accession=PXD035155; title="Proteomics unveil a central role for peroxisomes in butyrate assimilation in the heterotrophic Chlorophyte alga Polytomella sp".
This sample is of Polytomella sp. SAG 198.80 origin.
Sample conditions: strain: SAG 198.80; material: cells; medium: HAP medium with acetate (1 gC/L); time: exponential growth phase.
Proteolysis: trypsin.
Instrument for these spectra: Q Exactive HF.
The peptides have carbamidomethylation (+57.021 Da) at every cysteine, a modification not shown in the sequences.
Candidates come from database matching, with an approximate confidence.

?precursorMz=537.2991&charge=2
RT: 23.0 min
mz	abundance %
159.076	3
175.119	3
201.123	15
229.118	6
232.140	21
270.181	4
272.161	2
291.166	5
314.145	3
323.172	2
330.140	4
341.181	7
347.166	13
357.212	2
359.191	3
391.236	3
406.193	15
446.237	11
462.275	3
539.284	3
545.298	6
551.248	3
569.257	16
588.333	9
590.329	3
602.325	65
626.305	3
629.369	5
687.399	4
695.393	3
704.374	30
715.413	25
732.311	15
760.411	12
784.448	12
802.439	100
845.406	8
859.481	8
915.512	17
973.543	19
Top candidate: SAISLGVVN(+0.98)GR [99%]
Molecular formula: C45H80N14O16
Calculated monoisotopic mass: 1072.5877 Da
Precursor mass error: -3.7 ppm
Intensity explained: 61%
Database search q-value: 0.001
Neutral mass: 1072.584 Da
Order not fixed by the main ion series: S1-A2
Ions assigned: y1 at 175.119 | y2 at 232.140 | y3 at 347.166 | y4 at 446.237 | y5 at 545.298 | y6 at 602.325 | y7 at 715.413 | y8 at 802.439 | y9 at 915.512 | b2 at 159.076 | b3 at 272.161 | b4 at 359.191 | y3-NH3 at 330.140 | b4-H2O at 341.181 | internal-IS at 201.123 | internal-LGV at 270.181 | internal-SLGV at 357.212